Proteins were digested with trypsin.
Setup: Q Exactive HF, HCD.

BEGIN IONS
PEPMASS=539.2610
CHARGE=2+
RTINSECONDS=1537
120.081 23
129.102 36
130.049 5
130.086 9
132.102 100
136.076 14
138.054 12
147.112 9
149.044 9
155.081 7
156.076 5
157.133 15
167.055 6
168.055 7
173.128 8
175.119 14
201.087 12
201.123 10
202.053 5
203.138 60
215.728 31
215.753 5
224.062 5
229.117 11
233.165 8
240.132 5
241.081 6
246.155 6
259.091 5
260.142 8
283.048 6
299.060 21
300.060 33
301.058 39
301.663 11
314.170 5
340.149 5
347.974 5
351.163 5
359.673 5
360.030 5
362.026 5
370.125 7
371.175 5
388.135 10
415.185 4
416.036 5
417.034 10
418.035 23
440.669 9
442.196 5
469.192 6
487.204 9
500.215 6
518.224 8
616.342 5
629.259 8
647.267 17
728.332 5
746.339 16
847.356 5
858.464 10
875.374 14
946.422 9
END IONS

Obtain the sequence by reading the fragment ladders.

At charge 2+, a precursor m/z of 539.2610 gives a neutral mass of 1076.507 Da.

Take a proton (1.007) as the start and read the b series from the N-terminus:
b2 260.142: +259.135 = maybe K + M; order not shown
b4 518.224: +258.082 = possibly E + E
b5 647.267: +129.043 = E
b6 746.339: +99.072 = V
b7 875.374: +129.035 = E
b8 946.422: +71.048 = A
From the final b ion to the full peptide (MH+, water subtracted): 113.08 = L/I

That gives <gap 259.135><gap 258.082>EVEAL; these steps do not settle the rest. Read L as L or I.

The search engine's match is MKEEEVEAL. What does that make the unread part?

MK weighs 259.135, for the gap of 259.135.
EE weighs 258.085, for the gap of 258.082.
Whole peptide: calculated 1076.506 Da, measured 1076.507.

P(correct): 99%
Fragment ions: y1 (132.102), y2 (203.138), b5 (647.267), b6 (746.339), b7 (875.374), int(EEE) (388.135), b8 (946.422), int(EEEV) (487.204), b4 (518.224), b5-H2O (629.259), b2 (260.142), int(EEE-H2O) (370.125), b4-H2O (500.215), b3-H2O (371.175), b6-H2O (728.332), y3-H2O (314.170)